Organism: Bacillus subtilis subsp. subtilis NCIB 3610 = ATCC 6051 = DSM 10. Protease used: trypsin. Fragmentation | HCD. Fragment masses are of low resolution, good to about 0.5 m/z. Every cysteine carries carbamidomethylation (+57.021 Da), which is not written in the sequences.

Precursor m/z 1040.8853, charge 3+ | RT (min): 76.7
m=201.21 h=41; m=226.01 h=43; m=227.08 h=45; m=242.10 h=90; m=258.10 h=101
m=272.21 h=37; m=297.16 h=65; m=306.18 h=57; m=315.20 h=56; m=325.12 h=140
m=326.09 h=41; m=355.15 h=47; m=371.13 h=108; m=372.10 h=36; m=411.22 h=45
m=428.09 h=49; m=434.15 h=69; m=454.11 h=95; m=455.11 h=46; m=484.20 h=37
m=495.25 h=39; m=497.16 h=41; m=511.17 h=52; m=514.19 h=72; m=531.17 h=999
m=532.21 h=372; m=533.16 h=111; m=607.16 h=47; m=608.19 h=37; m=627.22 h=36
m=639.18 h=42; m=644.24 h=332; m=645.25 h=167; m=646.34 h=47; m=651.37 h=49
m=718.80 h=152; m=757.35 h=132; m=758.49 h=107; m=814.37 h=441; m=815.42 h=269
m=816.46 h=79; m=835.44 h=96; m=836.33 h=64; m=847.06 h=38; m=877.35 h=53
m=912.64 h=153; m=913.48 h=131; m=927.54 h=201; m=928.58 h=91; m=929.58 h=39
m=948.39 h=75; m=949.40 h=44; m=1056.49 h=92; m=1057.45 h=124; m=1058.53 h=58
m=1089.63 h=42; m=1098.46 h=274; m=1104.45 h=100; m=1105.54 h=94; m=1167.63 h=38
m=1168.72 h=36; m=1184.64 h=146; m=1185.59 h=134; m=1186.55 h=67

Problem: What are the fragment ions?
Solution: y2 at 306.18, y4 at 434.15, y5 at 531.17, y6 at 644.24, y7 at 757.35, y8 at 814.37, y9 at 927.54, y10 at 1056.49, y11 at 1184.64, b4 at 325.12, b5 at 454.11, b6 at 511.17, b7 at 639.18, b9 at 835.44, b10 at 948.39, b12 at 1104.45, b15^2 at 718.80, b18^2 at 912.64, y5-NH3 at 514.19, y6-NH3 at 627.22, y11-NH3 at 1167.63, a3 at 226.01, y5 M+1 at 532.21, y6 M+1 at 645.25, y8 M+1 at 815.42, b9 M+1 at 836.33, y9 M+1 at 928.58, b10 M+1 at 949.40, y11 M+1 at 1185.59

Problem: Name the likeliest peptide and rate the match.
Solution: [Gln->pyro-Glu]-QAAAEGKPVLGVCNGFQILQELGLLPGAMR [near certain, 99%]

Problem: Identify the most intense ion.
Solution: m/z 531.17: y5, the last 5 residues (PGAMR), charge 1+.